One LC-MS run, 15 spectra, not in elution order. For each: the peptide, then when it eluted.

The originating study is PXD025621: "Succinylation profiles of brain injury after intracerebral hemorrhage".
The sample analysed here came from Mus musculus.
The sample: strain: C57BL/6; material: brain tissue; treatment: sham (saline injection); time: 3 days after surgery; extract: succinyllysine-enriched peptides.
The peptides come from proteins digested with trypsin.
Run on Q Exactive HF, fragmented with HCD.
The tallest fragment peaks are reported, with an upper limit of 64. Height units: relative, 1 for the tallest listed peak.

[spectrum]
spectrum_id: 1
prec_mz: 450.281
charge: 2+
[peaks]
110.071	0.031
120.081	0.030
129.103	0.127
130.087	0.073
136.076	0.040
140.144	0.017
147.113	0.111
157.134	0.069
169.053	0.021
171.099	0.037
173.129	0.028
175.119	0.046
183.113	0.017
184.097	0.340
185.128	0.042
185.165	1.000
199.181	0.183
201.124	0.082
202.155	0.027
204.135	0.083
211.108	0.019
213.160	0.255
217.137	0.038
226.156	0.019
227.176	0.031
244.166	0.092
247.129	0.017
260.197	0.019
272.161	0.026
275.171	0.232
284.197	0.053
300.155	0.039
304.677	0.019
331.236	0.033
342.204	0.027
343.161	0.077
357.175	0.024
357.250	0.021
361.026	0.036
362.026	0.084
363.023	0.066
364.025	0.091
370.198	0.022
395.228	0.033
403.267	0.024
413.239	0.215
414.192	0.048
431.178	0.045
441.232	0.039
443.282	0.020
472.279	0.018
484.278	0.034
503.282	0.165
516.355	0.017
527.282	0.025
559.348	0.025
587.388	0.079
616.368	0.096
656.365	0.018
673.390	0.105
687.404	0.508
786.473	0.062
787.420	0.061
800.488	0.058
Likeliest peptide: VIALK(+100.02)AGK, confident, 99%
Ions assigned: 147.113 = y1; 204.135 = y2; 275.171 = y3; 503.282 = y4; 616.368 = y5; 687.404 = y6; 800.488 = y7; 213.160 = b2; 284.197 = b3; 129.103 = y1-H2O; 130.087 = y1-NH3; 185.165 = a2; 157.134 = internal IA-CO; 185.128 = internal IA; 272.161 = internal K(+100.02)A-CO; 300.155 = internal K(+100.02)A; 342.204 = internal LK(+100.02); 357.175 = internal K(+100.02)AG; 413.239 = internal ALK(+100.02); 484.278 = internal ALK(+100.02)A
RT (min): 14.5

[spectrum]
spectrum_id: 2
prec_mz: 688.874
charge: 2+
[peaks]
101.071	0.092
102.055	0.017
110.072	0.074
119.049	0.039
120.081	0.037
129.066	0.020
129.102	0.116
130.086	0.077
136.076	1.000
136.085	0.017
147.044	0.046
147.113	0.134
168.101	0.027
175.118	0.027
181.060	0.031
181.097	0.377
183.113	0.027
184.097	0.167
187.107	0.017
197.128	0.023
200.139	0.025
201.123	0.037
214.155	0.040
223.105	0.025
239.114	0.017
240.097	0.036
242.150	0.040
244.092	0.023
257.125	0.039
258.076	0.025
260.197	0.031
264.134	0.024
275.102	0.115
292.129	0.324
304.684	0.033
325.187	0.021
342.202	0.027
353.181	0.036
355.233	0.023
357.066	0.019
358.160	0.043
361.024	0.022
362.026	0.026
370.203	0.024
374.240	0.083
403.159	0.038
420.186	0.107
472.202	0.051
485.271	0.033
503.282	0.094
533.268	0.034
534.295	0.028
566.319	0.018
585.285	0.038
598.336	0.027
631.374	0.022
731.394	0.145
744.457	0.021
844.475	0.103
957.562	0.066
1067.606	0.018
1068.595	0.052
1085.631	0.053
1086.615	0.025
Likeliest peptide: YQQLIK(+100.02)ENLK, confident, 99%
Ions assigned: 147.113 = y1; 260.197 = y2; 374.240 = y3; 503.282 = y4; 731.394 = y5; 844.475 = y6; 957.562 = y7; 292.129 = b2; 420.186 = b3; 533.268 = b4; 129.102 = y1-H2O; 130.086 = y1-NH3; 485.271 = y4-H2O; 1067.606 = y8-H2O; 1068.595 = y8-NH3; 598.336 = y9-H2O++; 275.102 = b2-NH3; 403.159 = b3-NH3; 264.134 = a2; 214.155 = internal QL-CO; 242.150 = internal QL; 244.092 = internal EN; 257.125 = internal QQ; 342.202 = internal IK(+100.02); 355.233 = internal QLI; 358.160 = internal K(+100.02)E; 472.202 = internal K(+100.02)EN; 585.285 = internal IK(+100.02)EN; 101.071 = imm(Q); 102.055 = imm(E); 136.076 = imm(Y)
RT (min): 21.5

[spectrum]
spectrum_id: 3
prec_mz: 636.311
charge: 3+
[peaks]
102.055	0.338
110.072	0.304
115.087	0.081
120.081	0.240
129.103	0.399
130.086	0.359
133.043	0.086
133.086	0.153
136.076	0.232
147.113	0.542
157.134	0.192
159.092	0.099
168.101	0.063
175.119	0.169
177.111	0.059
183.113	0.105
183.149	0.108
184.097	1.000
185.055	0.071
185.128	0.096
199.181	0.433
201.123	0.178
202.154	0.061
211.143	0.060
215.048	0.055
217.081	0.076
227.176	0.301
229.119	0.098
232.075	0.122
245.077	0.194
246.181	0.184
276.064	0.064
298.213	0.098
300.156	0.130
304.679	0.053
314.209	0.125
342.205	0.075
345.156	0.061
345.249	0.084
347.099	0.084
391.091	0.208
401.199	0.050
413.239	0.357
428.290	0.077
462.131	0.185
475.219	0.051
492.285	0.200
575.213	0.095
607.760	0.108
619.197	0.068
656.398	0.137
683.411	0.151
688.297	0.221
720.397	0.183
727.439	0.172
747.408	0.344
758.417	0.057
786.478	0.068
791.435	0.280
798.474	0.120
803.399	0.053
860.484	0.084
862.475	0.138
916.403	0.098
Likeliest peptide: ILAC(+57.02)DDLDEAAK(+100.02)M(+15.99)VVK, confident, 99%
Ions assigned: 147.113 = y1; 246.181 = y2; 345.249 = y3; 492.285 = y4; 720.397 = y5; 791.435 = y6; 862.475 = y7; 227.176 = b2; 298.213 = b3; 688.297 = b6; 916.403 = b8; 129.103 = y1-H2O; 130.086 = y1-NH3; 428.290 = y4-CH4SO; 656.398 = y5-CH4SO; 727.439 = y6-CH4SO; 798.474 = y7-CH4SO; 199.181 = a2; 391.091 = internal C(+57.02)DD; 462.131 = internal AC(+57.02)DD; 475.219 = internal K(+100.02)M(+15.99)V; 102.055 = imm(E); 133.043 = imm(C(cam))
RT (min): 33.7

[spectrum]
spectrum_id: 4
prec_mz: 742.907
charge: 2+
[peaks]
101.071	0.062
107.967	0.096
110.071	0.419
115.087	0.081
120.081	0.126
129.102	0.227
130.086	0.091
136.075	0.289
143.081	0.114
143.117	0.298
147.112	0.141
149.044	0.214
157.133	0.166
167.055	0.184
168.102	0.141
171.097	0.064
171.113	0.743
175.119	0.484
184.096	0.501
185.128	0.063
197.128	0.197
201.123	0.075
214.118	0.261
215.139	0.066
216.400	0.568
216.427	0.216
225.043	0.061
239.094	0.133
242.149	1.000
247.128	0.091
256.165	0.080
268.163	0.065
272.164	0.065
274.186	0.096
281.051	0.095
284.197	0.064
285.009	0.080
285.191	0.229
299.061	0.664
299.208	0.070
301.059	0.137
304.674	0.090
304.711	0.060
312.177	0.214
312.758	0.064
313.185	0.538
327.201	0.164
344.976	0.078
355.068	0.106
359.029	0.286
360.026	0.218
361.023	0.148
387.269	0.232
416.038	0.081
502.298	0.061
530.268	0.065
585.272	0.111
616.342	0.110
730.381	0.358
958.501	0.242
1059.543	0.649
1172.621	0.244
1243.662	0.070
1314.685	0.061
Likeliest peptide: VAAAITK(+100.02)NNDLVR, confident, 99%
Ions assigned: 175.119 = y1; 274.186 = y2; 387.269 = y3; 502.298 = y4; 616.342 = y5; 730.381 = y6; 958.501 = y7; 1059.543 = y8; 530.268 = y8++; 1172.621 = y9; 1243.662 = y10; 1314.685 = y11; 171.113 = b2; 242.149 = b3; 313.185 = b4; 143.117 = a2; 285.191 = a4; 115.087 = internal AA-CO; 143.081 = internal AA; 157.133 = internal AI-CO; 185.128 = internal AI; 197.128 = internal IT-H2O; 214.118 = internal AAA; 215.139 = internal IT; 256.165 = internal AAI; 327.201 = internal AAAI
RT (min): 20.6

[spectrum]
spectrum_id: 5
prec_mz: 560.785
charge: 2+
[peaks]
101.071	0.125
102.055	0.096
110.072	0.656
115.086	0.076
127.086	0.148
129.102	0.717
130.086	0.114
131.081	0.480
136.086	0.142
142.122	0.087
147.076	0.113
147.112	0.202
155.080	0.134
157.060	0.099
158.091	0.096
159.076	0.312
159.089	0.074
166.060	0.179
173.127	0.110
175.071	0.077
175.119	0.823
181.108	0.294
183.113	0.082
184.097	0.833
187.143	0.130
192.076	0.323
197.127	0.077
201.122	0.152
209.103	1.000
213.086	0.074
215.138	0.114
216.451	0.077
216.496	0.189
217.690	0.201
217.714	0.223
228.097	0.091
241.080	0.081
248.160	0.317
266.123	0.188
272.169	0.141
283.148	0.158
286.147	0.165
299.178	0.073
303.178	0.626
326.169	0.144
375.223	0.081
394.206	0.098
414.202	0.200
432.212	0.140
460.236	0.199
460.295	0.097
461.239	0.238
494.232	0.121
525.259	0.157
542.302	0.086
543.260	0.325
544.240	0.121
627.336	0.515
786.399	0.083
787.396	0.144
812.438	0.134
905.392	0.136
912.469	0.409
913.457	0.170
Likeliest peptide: AHGK(+100.02)PFAHR, confident, 98%
Ions assigned: 175.119 = y1; 627.336 = y5; 912.469 = y7; 525.259 = y8++; 209.103 = b2; 266.123 = b3; 494.232 = b4; 158.091 = y1-NH3; 181.108 = a2; 110.072 = imm(H)
RT (min): 4.8

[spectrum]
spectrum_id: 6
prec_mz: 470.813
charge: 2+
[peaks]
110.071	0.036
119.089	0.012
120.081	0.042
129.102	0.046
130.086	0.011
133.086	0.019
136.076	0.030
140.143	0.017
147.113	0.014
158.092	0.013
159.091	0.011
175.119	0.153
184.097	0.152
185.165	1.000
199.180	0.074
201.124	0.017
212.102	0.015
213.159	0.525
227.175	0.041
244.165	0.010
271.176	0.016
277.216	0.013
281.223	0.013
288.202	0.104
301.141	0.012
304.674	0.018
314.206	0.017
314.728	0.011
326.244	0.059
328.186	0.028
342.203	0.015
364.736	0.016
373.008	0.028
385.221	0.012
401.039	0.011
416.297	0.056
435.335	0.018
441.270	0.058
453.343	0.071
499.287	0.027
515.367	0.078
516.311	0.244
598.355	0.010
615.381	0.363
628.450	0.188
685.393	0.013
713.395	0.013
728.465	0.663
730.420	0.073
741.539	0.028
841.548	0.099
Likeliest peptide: VLLVK(+100.02)IR, confident, 99%
Ions assigned: 175.119 = y1; 288.202 = y2; 516.311 = y3; 615.381 = y4; 728.465 = y5; 364.736 = y5++; 841.548 = y6; 213.159 = b2; 326.244 = b3; 158.092 = y1-NH3; 271.176 = y2-NH3; 499.287 = y3-NH3; 598.355 = y4-NH3; 185.165 = a2; 199.180 = internal LL-CO; 227.175 = internal LL; 314.206 = internal K(+100.02)I-CO; 328.186 = internal VK(+100.02); 342.203 = internal K(+100.02)I; 441.270 = internal LVK(+100.02)
RT (min): 29.7

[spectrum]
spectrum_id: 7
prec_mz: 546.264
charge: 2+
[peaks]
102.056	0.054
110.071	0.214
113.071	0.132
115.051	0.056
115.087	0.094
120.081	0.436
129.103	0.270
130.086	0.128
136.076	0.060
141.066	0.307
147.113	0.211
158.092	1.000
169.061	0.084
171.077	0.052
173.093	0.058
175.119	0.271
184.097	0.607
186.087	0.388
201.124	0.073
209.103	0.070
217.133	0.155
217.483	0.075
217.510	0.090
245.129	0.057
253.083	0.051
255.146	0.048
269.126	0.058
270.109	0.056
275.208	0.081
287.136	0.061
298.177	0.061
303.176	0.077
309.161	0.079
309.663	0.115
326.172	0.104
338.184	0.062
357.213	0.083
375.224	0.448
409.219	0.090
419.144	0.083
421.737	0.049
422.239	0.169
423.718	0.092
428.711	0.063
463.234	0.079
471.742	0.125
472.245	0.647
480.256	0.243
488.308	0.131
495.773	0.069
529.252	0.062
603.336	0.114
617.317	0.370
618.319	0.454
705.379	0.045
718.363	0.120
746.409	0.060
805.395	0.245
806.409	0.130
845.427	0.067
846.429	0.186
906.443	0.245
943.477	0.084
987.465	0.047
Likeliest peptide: NATSDDIK(+100.02)K, confident, 99%
Ions assigned: 147.113 = y1; 375.224 = y2; 488.308 = y3; 603.336 = y4; 718.363 = y5; 805.395 = y6; 906.443 = y7; 186.087 = b2; 287.136 = b3; 129.103 = y1-H2O; 130.086 = y1-NH3; 357.213 = y2-H2O; 169.061 = b2-NH3; 269.126 = b3-H2O; 270.109 = b3-NH3; 158.092 = a2; 419.144 = internal TSDD
RT (min): 5.4

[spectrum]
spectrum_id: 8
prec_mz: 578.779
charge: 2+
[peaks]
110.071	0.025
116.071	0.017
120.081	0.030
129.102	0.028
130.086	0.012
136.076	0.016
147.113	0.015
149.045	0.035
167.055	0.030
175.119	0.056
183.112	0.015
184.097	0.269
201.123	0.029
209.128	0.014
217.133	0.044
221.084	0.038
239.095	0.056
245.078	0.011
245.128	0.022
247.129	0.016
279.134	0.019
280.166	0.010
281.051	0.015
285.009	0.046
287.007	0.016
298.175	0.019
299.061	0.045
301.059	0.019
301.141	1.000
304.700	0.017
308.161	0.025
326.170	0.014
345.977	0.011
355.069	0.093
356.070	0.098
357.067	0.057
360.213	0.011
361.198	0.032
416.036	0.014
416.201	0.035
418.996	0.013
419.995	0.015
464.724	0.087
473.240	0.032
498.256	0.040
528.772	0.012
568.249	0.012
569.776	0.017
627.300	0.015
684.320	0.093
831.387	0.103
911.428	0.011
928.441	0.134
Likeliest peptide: K(+100.02)PFGEHWR, confident, 99%
Ions assigned: 175.119 = y1; 361.198 = y2; 498.256 = y3; 627.300 = y4; 684.320 = y5; 831.387 = y6; 416.201 = y6++; 928.441 = y7; 464.724 = y7++; 326.170 = b2; 473.240 = b3; 308.161 = b2-H2O; 201.123 = a1; 298.175 = a2; 569.776 = precursor-H2O++; 568.249 = internal PFGEH; 110.071 = imm(H); 120.081 = imm(F)
RT (min): 12.8

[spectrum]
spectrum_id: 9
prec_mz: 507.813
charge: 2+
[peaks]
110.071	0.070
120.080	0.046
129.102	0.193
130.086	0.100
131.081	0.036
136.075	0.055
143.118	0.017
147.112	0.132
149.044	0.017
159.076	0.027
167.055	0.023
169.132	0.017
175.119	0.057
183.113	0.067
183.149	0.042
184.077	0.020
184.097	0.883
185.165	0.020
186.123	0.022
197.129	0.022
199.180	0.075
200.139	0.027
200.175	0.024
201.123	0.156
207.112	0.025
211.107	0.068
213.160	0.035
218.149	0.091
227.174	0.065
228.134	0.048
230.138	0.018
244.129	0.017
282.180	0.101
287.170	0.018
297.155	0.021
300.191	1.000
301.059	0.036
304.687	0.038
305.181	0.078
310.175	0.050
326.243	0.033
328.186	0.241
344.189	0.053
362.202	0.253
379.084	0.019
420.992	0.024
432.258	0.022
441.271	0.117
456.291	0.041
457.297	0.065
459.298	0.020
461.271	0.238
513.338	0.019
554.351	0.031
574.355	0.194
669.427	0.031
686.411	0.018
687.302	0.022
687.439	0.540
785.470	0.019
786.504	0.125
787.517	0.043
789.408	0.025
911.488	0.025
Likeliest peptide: K(+100.02)VLLVGSAK, confident, 99%
Ions assigned: 147.112 = y1; 218.149 = y2; 305.181 = y3; 362.202 = y4; 461.271 = y5; 574.355 = y6; 687.439 = y7; 786.504 = y8; 328.186 = b2; 441.271 = b3; 554.351 = b4; 129.102 = y1-H2O; 130.086 = y1-NH3; 200.139 = y2-H2O; 287.170 = y3-H2O; 344.189 = y4-H2O; 669.427 = y7-H2O; 310.175 = b2-H2O; 201.123 = a1; 300.191 = a2; 131.081 = internal SA-CO; 159.076 = internal SA; 185.165 = internal VL-CO; 199.180 = internal LL-CO; 213.160 = internal VL; 227.174 = internal LL; 244.129 = internal VGS; 326.243 = internal VLL
RT (min): 19.7

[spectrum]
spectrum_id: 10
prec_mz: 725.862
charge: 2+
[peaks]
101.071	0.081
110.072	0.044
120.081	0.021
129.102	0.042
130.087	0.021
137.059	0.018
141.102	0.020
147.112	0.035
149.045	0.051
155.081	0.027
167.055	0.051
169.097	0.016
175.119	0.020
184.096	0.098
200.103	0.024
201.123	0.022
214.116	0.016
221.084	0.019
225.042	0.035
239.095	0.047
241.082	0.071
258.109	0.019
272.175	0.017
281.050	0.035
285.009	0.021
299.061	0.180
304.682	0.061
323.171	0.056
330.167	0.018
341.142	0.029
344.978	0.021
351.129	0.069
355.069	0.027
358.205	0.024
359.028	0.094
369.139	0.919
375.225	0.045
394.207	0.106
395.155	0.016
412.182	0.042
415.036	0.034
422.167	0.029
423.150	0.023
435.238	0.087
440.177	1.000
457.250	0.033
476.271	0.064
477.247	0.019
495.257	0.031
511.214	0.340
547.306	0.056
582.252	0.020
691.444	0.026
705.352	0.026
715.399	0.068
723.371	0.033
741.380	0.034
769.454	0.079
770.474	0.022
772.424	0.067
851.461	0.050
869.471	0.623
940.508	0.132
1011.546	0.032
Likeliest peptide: (-17.03)-QEQAAAPGPAATK(+100.02)K, confident, 99%
Ions assigned: 147.112 = y1; 375.225 = y2; 476.271 = y3; 547.306 = y4; 715.399 = y6; 772.424 = y7; 869.471 = y8; 435.238 = y8++; 940.508 = y9; 1011.546 = y10; 241.082 = b2; 369.139 = b3; 440.177 = b4; 511.214 = b5; 582.252 = b6; 129.102 = y1-H2O; 130.087 = y1-NH3; 851.461 = y8-H2O; 351.129 = b3-H2O; 422.167 = b4-H2O; 423.150 = b4-NH3; 341.142 = a3; 412.182 = a4; 141.102 = internal AP-CO; 155.081 = internal PG; 169.097 = internal AP; 200.103 = internal QA; 214.116 = internal AAA; 258.109 = internal EQ; 323.171 = internal APGP; 330.167 = internal TK(+100.02); 394.207 = internal PGPAA; 495.257 = internal PGPAAT; 101.071 = imm(Q)
RT (min): 10.8

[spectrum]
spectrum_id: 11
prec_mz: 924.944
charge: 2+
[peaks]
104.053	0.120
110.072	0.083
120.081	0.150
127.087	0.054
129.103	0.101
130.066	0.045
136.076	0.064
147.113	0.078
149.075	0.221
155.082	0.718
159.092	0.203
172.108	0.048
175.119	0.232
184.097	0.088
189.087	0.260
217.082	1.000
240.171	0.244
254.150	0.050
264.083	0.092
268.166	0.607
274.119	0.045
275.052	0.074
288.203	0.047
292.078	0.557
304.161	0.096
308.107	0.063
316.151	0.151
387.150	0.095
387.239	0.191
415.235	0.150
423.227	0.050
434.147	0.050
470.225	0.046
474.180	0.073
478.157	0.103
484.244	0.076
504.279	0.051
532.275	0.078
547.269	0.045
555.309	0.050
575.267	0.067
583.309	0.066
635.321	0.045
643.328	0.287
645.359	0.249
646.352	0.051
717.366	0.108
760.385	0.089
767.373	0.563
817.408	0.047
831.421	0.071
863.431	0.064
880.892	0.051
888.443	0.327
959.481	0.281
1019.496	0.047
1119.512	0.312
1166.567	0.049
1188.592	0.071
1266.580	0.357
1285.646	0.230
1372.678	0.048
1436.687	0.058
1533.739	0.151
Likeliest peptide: SEVPGIFC(+57.02)AGADLK(+100.02)ER, confident, 99%
Ions assigned: 175.119 = y1; 304.161 = y2; 532.275 = y3; 645.359 = y4; 760.385 = y5; 831.421 = y6; 888.443 = y7; 959.481 = y8; 1119.512 = y9; 1266.580 = y10; 1436.687 = y12; 1533.739 = y13; 767.373 = y13++; 217.082 = b2; 316.151 = b3; 470.225 = b5; 583.309 = b6; 189.087 = a2; 127.087 = internal PG-CO; 155.082 = internal PG; 254.150 = internal VPG; 268.166 = internal PGI; 308.107 = internal FC(+57.02); 415.235 = internal PGIF; 575.267 = internal PGIFC(+57.02); 120.081 = imm(F)
RT (min): 34.8

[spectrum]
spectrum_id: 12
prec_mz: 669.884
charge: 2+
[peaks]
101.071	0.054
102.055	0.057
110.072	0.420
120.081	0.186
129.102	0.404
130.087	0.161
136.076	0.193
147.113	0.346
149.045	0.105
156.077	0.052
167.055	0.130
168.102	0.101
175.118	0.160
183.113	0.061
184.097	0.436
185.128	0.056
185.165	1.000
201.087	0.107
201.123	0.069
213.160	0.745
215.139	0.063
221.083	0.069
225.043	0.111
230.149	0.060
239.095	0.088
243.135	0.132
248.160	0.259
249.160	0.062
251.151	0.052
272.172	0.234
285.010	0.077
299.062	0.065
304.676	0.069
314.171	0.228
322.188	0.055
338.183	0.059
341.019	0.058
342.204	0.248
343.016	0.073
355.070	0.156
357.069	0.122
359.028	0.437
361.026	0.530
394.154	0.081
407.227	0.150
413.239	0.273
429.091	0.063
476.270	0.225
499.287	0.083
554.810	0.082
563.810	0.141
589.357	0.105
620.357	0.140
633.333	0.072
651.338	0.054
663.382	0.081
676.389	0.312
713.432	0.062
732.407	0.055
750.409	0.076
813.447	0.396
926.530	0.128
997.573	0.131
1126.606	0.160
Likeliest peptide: VLEALHSIK(+100.02)TK, confident, 99%
Ions assigned: 147.113 = y1; 248.160 = y2; 476.270 = y3; 589.357 = y4; 676.389 = y5; 813.447 = y6; 407.227 = y6++; 926.530 = y7; 997.573 = y8; 499.287 = y8++; 1126.606 = y9; 563.810 = y9++; 620.357 = y10++; 213.160 = b2; 342.204 = b3; 413.239 = b4; 663.382 = b6; 750.409 = b7; 129.102 = y1-H2O; 130.087 = y1-NH3; 230.149 = y2-H2O; 554.810 = y9-H2O++; 732.407 = b7-H2O; 185.165 = a2; 183.113 = internal SI-H2O; 185.128 = internal AL; 201.087 = internal EA; 201.123 = internal SI; 215.139 = internal LE-CO; 243.135 = internal LE; 251.151 = internal LH; 314.171 = internal LEA; 322.188 = internal ALH; 338.183 = internal LHS; 102.055 = imm(E); 110.072 = imm(H)
RT (min): 20.2

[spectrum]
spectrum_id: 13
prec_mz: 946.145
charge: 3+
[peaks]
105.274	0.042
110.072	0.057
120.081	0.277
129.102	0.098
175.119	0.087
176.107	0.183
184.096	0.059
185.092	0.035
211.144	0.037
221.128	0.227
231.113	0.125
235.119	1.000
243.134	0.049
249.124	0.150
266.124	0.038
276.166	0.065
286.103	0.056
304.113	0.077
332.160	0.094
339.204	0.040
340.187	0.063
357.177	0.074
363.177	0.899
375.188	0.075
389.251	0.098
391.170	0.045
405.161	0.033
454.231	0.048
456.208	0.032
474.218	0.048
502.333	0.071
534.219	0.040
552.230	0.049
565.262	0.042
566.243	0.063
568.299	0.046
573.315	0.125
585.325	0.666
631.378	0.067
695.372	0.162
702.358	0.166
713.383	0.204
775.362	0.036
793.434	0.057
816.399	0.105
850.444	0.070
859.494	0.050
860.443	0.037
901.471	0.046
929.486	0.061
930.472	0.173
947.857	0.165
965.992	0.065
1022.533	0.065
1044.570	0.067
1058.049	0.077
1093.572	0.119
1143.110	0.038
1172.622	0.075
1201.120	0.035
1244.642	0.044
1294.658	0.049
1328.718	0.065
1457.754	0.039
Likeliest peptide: FTTSDVAAIETDKEGVQNAK(+100.02)EILTR, confident, 99%
Ions assigned: 175.119 = y1; 276.166 = y2; 389.251 = y3; 502.333 = y4; 631.378 = y5; 859.494 = y6; 1044.570 = y8; 1172.622 = y9; 1328.718 = y11; 1457.754 = y12; 793.434 = y13++; 901.471 = y15++; 965.992 = y16++; 1022.533 = y17++; 1058.049 = y18++; 1093.572 = y19++; 1143.110 = y20++; 1294.658 = y23++; 249.124 = b2; 552.230 = b5; 231.113 = b2-H2O; 332.160 = b3-H2O; 534.219 = b5-H2O; 775.362 = b8-H2O; 221.128 = a2; 286.103 = internal TSD-H2O; 304.113 = internal TSD; 357.177 = internal DVAA; 405.161 = internal TTSD; 474.218 = internal ETDK; 120.081 = imm(F)
RT (min): 35.5

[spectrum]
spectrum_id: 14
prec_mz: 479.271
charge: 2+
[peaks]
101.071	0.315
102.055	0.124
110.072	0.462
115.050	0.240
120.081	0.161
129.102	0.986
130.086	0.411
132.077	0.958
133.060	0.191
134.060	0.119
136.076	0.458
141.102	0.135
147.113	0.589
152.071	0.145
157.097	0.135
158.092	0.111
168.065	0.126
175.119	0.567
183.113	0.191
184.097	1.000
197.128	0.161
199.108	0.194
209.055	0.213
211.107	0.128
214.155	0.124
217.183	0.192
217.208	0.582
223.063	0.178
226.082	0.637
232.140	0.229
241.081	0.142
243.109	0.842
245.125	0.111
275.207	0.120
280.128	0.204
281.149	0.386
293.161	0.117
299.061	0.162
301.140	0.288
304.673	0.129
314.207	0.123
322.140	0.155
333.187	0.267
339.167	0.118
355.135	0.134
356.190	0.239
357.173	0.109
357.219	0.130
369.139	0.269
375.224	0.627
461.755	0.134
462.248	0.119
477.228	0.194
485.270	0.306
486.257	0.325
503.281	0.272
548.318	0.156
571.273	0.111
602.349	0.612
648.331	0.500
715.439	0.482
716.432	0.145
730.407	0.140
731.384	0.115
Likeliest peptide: NQLVQK(+100.02)K, confident, 99%
Ions assigned: 147.113 = y1; 375.224 = y2; 503.281 = y3; 602.349 = y4; 715.439 = y5; 243.109 = b2; 356.190 = b3; 129.102 = y1-H2O; 130.086 = y1-NH3; 485.270 = y3-H2O; 486.257 = y3-NH3; 226.082 = b2-NH3; 339.167 = b3-NH3; 101.071 = imm(Q)
RT (min): 7.2

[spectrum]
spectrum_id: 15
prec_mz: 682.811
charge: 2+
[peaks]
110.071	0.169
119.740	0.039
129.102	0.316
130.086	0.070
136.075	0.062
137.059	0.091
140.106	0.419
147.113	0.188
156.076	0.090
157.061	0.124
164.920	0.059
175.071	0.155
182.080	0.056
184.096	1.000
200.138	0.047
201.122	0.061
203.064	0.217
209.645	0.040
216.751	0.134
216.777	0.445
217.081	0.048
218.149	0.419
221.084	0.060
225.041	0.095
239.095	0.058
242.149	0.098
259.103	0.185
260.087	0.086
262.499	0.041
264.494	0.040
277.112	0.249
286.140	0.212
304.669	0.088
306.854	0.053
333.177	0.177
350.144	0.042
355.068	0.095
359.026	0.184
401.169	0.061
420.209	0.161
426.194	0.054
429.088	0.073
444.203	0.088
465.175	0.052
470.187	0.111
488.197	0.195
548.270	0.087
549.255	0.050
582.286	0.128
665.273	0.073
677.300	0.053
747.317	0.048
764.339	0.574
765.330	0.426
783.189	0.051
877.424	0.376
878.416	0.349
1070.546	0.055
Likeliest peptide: SDGK(+100.02)ISEQSDAK, confident, 99%
Ions assigned: 147.113 = y1; 218.149 = y2; 333.177 = y3; 420.209 = y4; 548.270 = y5; 677.300 = y6; 764.339 = y7; 877.424 = y8; 203.064 = b2; 260.087 = b3; 488.197 = b4; 129.102 = y1-H2O; 130.086 = y1-NH3; 200.138 = y2-H2O; 201.122 = y2-NH3; 747.317 = y7-NH3; 470.187 = b4-H2O; 175.071 = a2; 401.169 = internal DGK(+100.02)
RT (min): 6.6